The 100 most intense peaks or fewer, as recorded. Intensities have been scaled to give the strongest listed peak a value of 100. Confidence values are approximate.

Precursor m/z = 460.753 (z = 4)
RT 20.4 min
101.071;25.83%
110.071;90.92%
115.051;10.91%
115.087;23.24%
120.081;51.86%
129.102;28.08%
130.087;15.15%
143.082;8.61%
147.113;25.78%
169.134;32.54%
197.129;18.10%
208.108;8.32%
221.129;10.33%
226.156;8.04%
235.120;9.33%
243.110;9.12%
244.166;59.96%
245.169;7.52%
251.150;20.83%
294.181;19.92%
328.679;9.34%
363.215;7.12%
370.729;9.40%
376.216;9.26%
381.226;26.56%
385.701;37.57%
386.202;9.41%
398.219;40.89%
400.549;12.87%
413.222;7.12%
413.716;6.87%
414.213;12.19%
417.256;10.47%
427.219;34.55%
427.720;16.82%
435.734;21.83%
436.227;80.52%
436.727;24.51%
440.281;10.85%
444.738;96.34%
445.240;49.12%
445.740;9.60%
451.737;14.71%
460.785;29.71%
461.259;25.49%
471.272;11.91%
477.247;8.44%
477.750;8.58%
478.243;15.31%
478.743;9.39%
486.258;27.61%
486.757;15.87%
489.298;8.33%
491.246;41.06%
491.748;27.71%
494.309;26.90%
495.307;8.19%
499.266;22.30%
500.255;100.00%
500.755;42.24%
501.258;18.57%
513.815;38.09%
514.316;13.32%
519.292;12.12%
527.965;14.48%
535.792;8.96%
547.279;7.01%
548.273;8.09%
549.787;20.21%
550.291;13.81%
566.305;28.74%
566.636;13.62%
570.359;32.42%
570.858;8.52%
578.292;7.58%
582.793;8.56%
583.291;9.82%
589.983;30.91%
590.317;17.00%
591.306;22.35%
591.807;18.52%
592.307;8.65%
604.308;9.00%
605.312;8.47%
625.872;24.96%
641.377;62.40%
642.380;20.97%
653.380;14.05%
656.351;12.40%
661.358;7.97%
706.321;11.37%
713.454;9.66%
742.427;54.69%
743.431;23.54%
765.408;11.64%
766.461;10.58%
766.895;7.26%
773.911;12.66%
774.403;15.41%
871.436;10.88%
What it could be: {"PPVPGAHNTQVTFLHPK": "99%"}
PTMs: none; Elemental formula: C85H130N24O22; Calculated mass: 1838.9792 Da; Share of listed intensity explained: 59%; Cleavages seen: 12 of 16; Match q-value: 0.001; From protein: Methylmalonyl-CoA epimerase (Amuc_0200, B2UM95); Protein positions: 104-120; Specificity: one end was not made by the enzyme
Identified fragments:
101.071 imm. Q
110.071 imm. H
120.081 imm. F
129.102 y1-H2O
130.087 y1-NH3
147.113 y1
169.134 int PV-CO
197.129 int PV
226.156 y2-H2O
235.120 int HP
244.166 y2
245.169 y2 iso1
251.150 int LH
294.181 b3
328.679 b7 2+
363.215 y3-H2O
381.226 y3
385.701 b8 2+
386.202 b8 2+ iso1
398.219 int FLH
427.219 b9-H2O 2+
427.720 b9-H2O 2+ iso1
436.227 b9 2+
436.727 b9 2+ iso1
491.246 b10-H2O 2+
491.748 b10-H2O 2+ iso1
494.309 y4
499.266 int TFLH
500.255 b10 2+
500.755 b10 2+ iso1
501.258 b10 2+ iso2
519.292 b6
549.787 b11 2+
550.291 b11 2+ iso1
591.306 b12-H2O 2+
591.807 b12-H2O 2+ iso1
592.307 b12-H2O 2+ iso2
641.377 y5
642.380 y5 iso1
656.351 b7
661.358 y11 2+
742.427 y6
743.431 y6 iso1
773.911 y14 2+
871.436 b9

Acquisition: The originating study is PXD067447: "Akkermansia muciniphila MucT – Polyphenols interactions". The sample was prepared from Akkermansia muciniphila ATCC BAA-835. Proteins were subjected to digestion with trypsin. Mass spectrometer Orbitrap Exploris 480, fragmentation HCD.